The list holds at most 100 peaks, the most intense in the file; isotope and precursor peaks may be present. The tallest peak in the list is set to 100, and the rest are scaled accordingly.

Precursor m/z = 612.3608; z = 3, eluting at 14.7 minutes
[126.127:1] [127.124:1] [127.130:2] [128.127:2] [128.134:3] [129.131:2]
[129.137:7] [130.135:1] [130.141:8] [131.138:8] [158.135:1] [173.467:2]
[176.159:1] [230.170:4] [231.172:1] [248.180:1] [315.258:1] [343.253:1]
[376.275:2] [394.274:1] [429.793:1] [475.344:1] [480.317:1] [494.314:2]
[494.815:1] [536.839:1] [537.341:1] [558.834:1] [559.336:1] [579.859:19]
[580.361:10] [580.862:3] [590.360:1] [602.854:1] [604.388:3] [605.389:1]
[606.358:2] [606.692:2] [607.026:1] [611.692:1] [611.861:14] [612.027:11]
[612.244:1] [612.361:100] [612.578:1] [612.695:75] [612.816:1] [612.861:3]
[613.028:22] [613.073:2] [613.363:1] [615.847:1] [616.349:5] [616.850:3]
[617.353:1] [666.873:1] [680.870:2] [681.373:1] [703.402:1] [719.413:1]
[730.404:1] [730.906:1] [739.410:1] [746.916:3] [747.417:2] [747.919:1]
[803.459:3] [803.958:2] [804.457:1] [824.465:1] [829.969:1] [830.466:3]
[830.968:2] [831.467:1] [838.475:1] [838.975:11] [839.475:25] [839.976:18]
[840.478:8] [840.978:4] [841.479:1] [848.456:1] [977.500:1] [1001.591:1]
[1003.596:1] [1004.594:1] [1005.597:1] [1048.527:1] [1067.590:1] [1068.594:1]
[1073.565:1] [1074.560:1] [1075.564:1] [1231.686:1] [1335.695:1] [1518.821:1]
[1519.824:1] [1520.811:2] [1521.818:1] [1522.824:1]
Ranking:
  [+229.1629]-ISK[+229.1629]AEEDEVK[+229.1629] (high, 99%)
Chemical formula: C72[13C]12H142N15[15N]3O26
Calculated monoisotopic mass: 1834.0656 Da
From protein: MYND-type domain-containing protein (CTHT_0062990, G0SE98)
Position in protein: 218-227
Organism: Chaetomium thermophilum
Precursor neutral mass: 1834.061 Da
Stretches of unproven order: none
Annotation:
m/z 376.275: y(1)+
m/z 475.344: y(2)+
m/z 604.388: y(3)+
m/z 719.413: y(4)+
m/z 848.456: y(5)+
m/z 977.500: y(6)+
m/z 1048.527: y(7)+
m/z 703.402: y(8)++
m/z 746.916: y(9)++
m/z 343.253: b(1)+
m/z 394.274: b(3)++
m/z 429.793: b(4)++
m/z 494.314: b(5)++
m/z 558.834: b(6)++
m/z 1231.686: b(7)+
m/z 616.349: b(7)++
m/z 680.870: b(8)++
m/z 730.404: b(9)++
m/z 315.258: a(1)+
m/z 606.358: p-H2O+++
m/z 612.361: p+++
m/z 230.170: whole tag
m/z 126.127: reporter ion
m/z 127.124: reporter ion
m/z 127.130: reporter ion
m/z 128.127: reporter ion
m/z 128.134: reporter ion
m/z 129.131: reporter ion
m/z 129.137: reporter ion
m/z 130.135: reporter ion
m/z 130.141: reporter ion
m/z 131.138: reporter ion
m/z 231.172: whole tag isotope
m/z 494.815: b(5)++ isotope
m/z 559.336: b(6)++ isotope
m/z 605.389: y(3)+ isotope
m/z 606.692: p-H2O+++ isotope
m/z 607.026: p-H2O+++ 2nd isotope
m/z 612.695: p+++ isotope
m/z 613.028: p+++ 2nd isotope
m/z 613.363: p+++ 3rd isotope
m/z 616.850: b(7)++ isotope
m/z 617.353: b(7)++ 2nd isotope
m/z 681.373: b(8)++ isotope
m/z 730.906: b(9)++ isotope
m/z 747.417: y(9)++ isotope
m/z 747.919: y(9)++ 2nd isotope

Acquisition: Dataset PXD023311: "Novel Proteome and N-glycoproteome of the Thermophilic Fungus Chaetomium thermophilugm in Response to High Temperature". This one is from Thermochaetoides thermophila. The protein sample was treated with trypsin for digestion. Acquisition: HCD on Q Exactive Plus.